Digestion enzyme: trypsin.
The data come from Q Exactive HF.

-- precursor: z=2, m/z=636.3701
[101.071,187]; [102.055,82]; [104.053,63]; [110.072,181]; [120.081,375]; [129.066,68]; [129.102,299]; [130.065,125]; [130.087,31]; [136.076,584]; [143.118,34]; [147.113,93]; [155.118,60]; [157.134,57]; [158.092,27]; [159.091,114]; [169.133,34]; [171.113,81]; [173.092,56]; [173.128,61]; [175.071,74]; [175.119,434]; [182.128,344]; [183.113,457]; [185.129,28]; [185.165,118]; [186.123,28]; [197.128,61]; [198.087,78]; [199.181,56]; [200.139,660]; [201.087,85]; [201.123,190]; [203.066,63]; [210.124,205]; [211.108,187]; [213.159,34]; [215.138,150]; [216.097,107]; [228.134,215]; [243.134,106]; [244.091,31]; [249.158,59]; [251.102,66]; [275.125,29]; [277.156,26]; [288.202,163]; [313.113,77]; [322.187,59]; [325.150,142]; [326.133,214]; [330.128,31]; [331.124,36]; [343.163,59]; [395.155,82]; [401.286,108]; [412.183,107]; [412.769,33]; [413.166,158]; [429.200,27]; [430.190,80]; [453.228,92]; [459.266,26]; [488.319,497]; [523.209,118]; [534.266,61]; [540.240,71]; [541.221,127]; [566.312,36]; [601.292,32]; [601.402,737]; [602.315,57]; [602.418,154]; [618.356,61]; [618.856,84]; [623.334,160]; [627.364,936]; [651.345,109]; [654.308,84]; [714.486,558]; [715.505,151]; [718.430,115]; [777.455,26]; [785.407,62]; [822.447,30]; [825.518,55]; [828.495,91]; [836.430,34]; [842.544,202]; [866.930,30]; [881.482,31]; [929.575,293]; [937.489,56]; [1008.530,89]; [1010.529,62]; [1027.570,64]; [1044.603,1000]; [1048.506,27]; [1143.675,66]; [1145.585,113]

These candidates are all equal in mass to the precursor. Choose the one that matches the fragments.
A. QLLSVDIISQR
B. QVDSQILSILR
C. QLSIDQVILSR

B (QVDSQILSILR).

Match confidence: almost certain
Peak annotations: 101.071 = a1, 158.092 = y1-NH3, 173.128 = internal LS-CO, 175.071 = internal DS-CO, 175.119 = y1, 183.113 = internal LS-H2O, 198.087 = internal SQ-H2O, 200.139 = a2, 201.123 = internal LS, 203.066 = internal DS, 210.124 = b2-H2O, 211.108 = b2-NH3, 216.097 = internal SQ, 228.134 = b2, 288.202 = y2, 313.113 = internal DSQ-H2O, 325.150 = b3-H2O, 326.133 = b3-NH3, 331.124 = internal DSQ, 343.163 = b3, 401.286 = y3, 412.183 = b4-H2O, 412.769 = y7-H2O(2+), 413.166 = b4-NH3, 430.190 = b4, 488.319 = y4, 540.240 = b5-H2O, 541.221 = b5-NH3, 601.402 = y5, 627.364 = prec-H2O(2+), 654.308 = b6-NH3, 714.486 = y6, 825.518 = y7-NH3, 842.544 = y7, 929.575 = y8, 1027.570 = y9-NH3, 1044.603 = y9, 1143.675 = y10